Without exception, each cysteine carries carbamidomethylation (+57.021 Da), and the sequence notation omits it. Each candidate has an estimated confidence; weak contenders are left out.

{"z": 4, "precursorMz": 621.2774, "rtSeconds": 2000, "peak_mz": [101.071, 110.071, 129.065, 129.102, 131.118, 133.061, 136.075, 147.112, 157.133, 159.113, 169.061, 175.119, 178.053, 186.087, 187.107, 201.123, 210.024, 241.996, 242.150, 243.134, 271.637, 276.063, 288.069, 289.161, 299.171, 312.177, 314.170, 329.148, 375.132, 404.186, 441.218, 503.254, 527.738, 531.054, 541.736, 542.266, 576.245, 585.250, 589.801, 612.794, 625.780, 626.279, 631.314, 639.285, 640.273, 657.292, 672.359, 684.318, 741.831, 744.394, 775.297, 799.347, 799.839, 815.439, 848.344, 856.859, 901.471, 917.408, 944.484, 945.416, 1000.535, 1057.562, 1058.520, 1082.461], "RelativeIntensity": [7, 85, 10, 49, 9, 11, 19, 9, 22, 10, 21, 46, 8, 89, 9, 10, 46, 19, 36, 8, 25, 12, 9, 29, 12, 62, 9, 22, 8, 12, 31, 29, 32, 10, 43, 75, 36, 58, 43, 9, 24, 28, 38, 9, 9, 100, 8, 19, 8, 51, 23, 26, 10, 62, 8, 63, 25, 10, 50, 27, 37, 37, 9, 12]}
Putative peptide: DCVERN[+0.9840]GLHSVVDDDLDTEHR
Estimated confidence: 0.95
Mods: deamidation on N6
Elemental formula: C99H156N32O41S
Calculated monoisotopic mass: 2481.0826 Da
Cleavages seen: 15 of 20
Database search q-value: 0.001
Protein's organism: Homo sapiens
Observed mass: 2481.080 Da
Residues the ladder does not order: D1-C2, E4-N6, G7-L8
Fragment ions: imm. H (110.071), int. SV-CO (159.113), y1 (175.119), int. SV (187.107), y4(2+) (271.637), b2 (276.063), y2 (312.177), int. VVD (314.170), y5(2+) (329.148), b3 (375.132), y3 (441.218), b9(2+) (541.736), y4 (542.266), b10-H2O(2+) (576.245), b10(2+) (585.250), b11-H2O(2+) (625.780), b11-NH3(2+) (626.279), y5-H2O (639.285), y5-NH3 (640.273), y5 (657.292), b12(2+) (684.318), b13(2+) (741.831), b6 (775.297), b14(2+) (799.347), b15-NH3(2+) (848.344), b15(2+) (856.859), a8 (917.408), b8 (945.416), b9 (1082.461)

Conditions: The sample was taken from Homo sapiens. Experimental condition: strain: HepG2; material: cells; genotype: FLAG-tagged Fam20C overexpression; extract: anti-FLAG immunoprecipitation, in-gel digest. Proteins were cut into peptides with trypsin. Precursors were fragmented using HCD; instrument: Q Exactive.